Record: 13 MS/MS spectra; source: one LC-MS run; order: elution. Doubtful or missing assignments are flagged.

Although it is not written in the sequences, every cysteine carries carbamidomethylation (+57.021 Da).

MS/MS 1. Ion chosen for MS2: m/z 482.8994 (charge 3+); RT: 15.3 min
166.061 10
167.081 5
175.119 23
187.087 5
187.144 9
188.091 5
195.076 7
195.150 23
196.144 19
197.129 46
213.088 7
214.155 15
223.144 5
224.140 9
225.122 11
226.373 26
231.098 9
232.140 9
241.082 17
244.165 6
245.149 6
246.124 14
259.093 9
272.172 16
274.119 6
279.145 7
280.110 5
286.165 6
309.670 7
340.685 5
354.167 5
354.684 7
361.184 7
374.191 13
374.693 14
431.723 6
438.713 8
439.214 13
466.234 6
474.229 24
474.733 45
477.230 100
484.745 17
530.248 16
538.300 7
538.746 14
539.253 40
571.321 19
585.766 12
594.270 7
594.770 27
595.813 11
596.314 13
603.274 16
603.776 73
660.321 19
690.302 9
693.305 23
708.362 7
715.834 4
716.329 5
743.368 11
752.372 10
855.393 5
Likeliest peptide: no reliable match

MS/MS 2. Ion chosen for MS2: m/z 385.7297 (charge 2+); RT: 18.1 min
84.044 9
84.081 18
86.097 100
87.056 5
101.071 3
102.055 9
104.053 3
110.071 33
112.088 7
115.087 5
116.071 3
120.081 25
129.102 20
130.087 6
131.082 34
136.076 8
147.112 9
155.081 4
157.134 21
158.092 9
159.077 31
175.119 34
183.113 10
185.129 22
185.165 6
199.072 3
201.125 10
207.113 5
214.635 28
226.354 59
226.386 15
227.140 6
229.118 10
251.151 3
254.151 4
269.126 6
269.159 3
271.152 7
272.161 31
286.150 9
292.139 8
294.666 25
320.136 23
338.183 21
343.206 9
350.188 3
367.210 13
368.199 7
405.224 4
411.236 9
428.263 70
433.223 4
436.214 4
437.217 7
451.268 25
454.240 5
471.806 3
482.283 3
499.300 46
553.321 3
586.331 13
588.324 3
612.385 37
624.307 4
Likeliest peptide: SALAPGVR
Probability: 0.55
Annotated peaks:
m/z 86.097: imm L/I
m/z 112.088: imm R-NH3
m/z 131.082: a_2
m/z 155.081: internal PG
m/z 157.134: internal AL-CO
m/z 158.092: y_1-NH3
m/z 159.077: b_2
m/z 175.119: y_1
m/z 185.129: internal AL
m/z 214.635: y_4++
m/z 254.151: b_3-H2O
m/z 272.161: b_3
m/z 411.236: y_4-NH3
m/z 428.263: y_4
m/z 499.300: y_5
m/z 612.385: y_6

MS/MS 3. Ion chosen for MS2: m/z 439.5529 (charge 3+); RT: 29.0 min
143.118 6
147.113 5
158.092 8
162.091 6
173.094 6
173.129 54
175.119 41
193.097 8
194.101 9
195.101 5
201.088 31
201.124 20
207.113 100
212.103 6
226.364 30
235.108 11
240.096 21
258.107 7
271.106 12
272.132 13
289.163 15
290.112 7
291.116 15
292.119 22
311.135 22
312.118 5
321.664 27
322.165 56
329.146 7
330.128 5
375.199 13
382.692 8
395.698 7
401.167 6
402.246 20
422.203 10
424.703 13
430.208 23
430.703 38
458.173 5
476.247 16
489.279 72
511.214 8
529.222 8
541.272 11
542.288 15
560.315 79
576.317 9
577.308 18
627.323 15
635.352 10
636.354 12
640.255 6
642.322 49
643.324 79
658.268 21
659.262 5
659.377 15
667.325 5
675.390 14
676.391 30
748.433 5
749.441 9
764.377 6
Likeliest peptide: unknown

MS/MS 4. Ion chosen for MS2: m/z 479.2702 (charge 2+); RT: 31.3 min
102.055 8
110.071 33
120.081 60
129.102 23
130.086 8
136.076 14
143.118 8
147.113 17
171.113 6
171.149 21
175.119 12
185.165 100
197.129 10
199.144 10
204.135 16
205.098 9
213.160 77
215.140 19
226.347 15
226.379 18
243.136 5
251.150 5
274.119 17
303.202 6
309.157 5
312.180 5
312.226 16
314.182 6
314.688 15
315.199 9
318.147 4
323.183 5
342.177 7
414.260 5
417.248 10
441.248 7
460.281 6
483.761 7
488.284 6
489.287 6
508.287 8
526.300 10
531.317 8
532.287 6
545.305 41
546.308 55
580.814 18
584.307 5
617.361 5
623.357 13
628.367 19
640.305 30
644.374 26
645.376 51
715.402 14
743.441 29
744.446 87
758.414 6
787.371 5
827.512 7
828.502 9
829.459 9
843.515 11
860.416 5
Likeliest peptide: ELSPAALEK
Probability: 0.70
Annotated peaks:
m/z 102.055: a_1
m/z 129.102: y_1-H2O
m/z 130.086: y_1-NH3
m/z 147.113: y_1
m/z 215.140: a_2
m/z 243.136: b_2
m/z 314.688: y_6++
m/z 460.281: y_4
m/z 531.317: y_5
m/z 628.367: y_6
m/z 715.402: y_7
Likely also present: LVVVGAGGVGK (2+, m/z 478.30): y_2 204.135, b_2 213.160, y_3 303.202, y_5 417.248, y_6 488.284, y_7 545.305, y_8 644.374, y_9 743.441

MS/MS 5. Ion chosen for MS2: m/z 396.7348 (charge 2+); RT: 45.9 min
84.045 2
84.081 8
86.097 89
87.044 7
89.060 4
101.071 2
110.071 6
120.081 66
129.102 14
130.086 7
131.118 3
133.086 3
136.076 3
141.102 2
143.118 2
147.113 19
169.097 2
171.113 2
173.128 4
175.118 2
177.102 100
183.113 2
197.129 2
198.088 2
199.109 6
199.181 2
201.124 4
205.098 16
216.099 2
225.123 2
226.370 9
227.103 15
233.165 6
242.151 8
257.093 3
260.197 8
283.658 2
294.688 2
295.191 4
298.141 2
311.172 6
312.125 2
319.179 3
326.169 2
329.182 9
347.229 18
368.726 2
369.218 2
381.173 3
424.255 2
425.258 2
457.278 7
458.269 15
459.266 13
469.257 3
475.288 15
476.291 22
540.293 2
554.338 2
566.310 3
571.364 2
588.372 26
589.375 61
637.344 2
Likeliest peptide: unassigned

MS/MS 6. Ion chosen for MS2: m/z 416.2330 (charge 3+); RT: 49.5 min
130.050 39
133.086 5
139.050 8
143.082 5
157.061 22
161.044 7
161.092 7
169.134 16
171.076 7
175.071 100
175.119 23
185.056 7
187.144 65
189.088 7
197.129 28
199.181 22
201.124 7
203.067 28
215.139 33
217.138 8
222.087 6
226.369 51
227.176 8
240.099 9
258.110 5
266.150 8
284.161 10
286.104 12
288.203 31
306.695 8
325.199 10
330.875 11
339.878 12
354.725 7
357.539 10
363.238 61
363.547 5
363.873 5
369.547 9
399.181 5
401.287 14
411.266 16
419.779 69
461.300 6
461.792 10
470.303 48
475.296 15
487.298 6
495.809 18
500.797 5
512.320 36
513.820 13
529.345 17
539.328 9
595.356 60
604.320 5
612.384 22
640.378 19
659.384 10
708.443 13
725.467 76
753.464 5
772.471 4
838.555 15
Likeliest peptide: no reliable match

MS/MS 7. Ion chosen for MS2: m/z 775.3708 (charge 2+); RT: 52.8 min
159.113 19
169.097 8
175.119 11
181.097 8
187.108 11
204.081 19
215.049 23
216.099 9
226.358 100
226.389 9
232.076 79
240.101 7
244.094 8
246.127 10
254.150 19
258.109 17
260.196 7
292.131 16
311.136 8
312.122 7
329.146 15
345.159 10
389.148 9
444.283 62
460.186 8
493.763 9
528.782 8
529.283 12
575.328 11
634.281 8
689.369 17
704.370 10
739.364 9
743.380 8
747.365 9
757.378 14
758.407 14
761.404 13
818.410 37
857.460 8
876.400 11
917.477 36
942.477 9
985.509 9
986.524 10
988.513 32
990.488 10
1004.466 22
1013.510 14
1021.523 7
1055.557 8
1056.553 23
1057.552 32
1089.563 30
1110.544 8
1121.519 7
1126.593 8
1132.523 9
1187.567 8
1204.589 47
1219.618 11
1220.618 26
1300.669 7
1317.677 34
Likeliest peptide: not identified
Several fragments fit a peptide of similar m/z: ACLDTAVENMPSLK (2+, m/z 774.87): b_2 232.076, y_2 260.196, b_3 345.159, y_4 444.283, b_4 460.186, y_6 689.369, y_7 818.410, y_8 917.477, y_9 988.513, y_10 1089.563, y_11 1204.589, y_12 1317.677

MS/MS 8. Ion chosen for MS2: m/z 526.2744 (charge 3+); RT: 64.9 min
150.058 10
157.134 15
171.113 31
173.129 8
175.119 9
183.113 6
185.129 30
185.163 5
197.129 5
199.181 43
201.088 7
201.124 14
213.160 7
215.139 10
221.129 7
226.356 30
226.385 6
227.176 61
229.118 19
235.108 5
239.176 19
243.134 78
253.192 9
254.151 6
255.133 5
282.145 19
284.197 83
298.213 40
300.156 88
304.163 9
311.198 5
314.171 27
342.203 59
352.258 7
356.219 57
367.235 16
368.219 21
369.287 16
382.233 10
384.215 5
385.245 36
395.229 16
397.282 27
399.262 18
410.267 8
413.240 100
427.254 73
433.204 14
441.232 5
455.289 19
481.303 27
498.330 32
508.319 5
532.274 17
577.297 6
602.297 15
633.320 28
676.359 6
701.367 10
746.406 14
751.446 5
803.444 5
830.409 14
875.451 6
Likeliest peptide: KVAGMDVELTVEER isolated at M+1
Probability: 0.90
Residues the ladder does not order: K1-D6
Annotated peaks:
m/z 175.119: y_1
m/z 304.163: y_2
m/z 433.204: y_3
m/z 532.274: y_4
m/z 602.297: b_6
m/z 633.320: y_5
m/z 701.367: b_7
m/z 746.406: y_6
m/z 830.409: b_8
m/z 875.451: y_7

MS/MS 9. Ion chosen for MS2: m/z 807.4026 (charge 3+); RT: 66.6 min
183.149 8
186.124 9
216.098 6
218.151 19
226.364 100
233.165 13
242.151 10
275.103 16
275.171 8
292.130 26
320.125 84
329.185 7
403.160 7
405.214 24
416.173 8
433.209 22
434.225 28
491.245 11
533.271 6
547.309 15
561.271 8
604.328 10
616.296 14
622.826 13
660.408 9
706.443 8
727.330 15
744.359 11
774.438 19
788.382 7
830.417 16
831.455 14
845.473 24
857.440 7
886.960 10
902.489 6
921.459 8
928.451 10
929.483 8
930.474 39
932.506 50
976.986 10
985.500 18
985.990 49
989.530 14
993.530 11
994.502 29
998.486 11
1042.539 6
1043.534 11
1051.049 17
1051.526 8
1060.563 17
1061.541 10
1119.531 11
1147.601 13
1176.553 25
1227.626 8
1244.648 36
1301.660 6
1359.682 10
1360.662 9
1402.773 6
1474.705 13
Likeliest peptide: unknown

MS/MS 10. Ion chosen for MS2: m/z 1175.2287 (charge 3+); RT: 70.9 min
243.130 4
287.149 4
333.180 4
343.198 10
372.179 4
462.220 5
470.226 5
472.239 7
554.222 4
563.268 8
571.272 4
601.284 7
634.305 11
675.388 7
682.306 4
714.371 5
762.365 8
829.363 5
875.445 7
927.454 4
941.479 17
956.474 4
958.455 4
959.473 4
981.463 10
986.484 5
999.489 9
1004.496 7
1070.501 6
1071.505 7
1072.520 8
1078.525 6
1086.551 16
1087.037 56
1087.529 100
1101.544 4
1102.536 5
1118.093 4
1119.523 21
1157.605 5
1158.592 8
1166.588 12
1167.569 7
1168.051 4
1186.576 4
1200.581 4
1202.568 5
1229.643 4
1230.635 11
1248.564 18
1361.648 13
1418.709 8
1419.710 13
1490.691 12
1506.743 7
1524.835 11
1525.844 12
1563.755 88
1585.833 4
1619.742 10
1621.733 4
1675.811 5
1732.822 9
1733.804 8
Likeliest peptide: no peptide assigned

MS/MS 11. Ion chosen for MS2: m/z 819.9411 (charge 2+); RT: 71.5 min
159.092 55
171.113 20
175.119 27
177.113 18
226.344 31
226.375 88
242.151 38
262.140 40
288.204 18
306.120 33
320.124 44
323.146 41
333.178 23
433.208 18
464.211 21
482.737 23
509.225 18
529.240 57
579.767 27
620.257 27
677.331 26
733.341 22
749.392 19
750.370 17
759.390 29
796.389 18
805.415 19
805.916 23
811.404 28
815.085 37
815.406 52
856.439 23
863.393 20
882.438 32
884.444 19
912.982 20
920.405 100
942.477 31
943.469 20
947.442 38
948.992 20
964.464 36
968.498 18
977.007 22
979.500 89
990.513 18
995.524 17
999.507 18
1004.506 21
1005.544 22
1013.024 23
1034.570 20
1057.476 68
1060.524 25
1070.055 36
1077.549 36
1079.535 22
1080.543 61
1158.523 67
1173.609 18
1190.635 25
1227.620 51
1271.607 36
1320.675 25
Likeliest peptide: AVLQFTPASWTYVR
Probability: 0.90
Residues the ladder does not order: A1-V2, L3-Q4, S9-V13
Annotated peaks:
m/z 159.092: imm W
m/z 171.113: b_2
m/z 175.119: y_1
m/z 433.208: y_7-NH3++
m/z 811.404: y_6
m/z 882.438: y_7
m/z 979.500: y_8
m/z 1080.543: y_9
m/z 1227.620: y_10

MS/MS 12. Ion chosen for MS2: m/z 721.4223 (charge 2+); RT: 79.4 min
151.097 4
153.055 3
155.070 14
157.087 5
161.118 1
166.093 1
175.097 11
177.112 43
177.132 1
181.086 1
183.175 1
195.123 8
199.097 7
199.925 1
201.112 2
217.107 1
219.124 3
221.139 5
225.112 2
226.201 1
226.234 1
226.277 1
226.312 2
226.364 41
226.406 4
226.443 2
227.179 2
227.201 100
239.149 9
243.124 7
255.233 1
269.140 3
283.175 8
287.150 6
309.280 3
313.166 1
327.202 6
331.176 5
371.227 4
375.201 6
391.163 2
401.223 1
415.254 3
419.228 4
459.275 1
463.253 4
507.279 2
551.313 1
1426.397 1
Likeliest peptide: not identified

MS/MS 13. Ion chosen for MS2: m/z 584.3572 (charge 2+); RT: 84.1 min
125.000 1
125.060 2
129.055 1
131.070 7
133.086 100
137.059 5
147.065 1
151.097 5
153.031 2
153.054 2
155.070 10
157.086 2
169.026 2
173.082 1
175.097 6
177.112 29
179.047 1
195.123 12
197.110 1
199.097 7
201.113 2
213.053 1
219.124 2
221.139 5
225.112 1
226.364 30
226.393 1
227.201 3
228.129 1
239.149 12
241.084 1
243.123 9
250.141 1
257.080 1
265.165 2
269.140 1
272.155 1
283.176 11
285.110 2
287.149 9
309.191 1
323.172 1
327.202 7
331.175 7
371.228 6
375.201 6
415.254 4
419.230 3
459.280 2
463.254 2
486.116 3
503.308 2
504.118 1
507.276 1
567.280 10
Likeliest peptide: no peptide assigned

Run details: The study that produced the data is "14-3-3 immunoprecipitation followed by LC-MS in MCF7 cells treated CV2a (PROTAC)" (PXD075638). The biological source of the sample is Homo sapiens. Sample conditions: strain: MCF7; material: cells; extract: pan-14-3-3 immunoprecipitation. Digestion protease: trypsin. Fragmentation by HCD; spectra measured on Orbitrap Exploris 480.